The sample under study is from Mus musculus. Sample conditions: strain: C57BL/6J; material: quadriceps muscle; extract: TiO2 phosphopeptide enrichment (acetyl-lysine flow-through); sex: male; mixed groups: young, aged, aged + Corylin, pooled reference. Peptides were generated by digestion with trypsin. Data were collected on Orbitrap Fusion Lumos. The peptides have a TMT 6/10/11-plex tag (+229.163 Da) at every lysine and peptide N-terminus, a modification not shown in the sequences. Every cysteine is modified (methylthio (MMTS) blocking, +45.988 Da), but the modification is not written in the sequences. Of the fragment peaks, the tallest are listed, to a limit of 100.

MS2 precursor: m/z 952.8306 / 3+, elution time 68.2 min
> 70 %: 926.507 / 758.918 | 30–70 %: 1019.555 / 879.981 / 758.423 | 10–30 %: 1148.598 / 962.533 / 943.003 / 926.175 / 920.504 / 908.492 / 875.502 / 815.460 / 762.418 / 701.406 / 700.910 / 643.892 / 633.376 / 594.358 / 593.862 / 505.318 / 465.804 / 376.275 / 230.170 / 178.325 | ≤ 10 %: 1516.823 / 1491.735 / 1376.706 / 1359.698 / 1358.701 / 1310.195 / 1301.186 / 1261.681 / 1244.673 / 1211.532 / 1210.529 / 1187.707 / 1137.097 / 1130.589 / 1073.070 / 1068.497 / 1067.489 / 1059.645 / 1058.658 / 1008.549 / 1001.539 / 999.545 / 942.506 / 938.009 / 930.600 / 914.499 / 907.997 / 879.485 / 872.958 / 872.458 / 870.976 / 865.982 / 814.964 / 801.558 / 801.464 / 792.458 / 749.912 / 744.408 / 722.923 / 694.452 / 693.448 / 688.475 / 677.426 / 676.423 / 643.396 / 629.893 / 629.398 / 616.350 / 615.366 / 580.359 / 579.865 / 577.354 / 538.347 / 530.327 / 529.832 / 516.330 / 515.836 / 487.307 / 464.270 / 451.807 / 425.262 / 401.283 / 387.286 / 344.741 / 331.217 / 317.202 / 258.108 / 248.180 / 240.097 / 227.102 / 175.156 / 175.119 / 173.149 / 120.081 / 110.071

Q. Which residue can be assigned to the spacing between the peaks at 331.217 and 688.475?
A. The spacing comes out at 357.258. That corresponds to lysine (K) with a TMT 6/10/11-plex tag, residue mass 357.258.

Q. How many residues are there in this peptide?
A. 18 residues in total.

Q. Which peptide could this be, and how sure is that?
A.
1. TKLEQQVDDLEGS(ph)LEQEK	0.99

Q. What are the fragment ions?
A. y1 376.275, y2 505.318, y3 633.376, y4 762.418, y5 875.502, b1 331.217, b2 688.475, b2(2+) 344.741, b3 801.558, b3(2+) 401.283, b4 930.600, b4(2+) 465.804, b5 1058.658, b5(2+) 529.832, b6(2+) 593.862, b7(2+) 643.396, b8(2+) 700.910, b9(2+) 758.423, b10(2+) 814.964, b11(2+) 879.485, b12(2+) 907.997, y2-18 487.307, y3-18 615.366, y3-17 616.350, y4-18 744.408, y7-98 1001.539, y8-98 1130.589, y8-17 1211.532, y10-98 1358.701, b9-17(2+) 749.912, b11-17(2+) 870.976, b13-98(2+) 942.506, tag ion 230.170, b7(2+) iso1 643.892, y10-98 iso1 1359.698

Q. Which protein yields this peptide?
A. Myosin-4 (Myh4, Q5SX39), residues 1029 to 1046 (not unique: other genes encoding it, 1).

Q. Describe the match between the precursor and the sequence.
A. Theory gives m/z 952.8331; the error is then -2.6 ppm.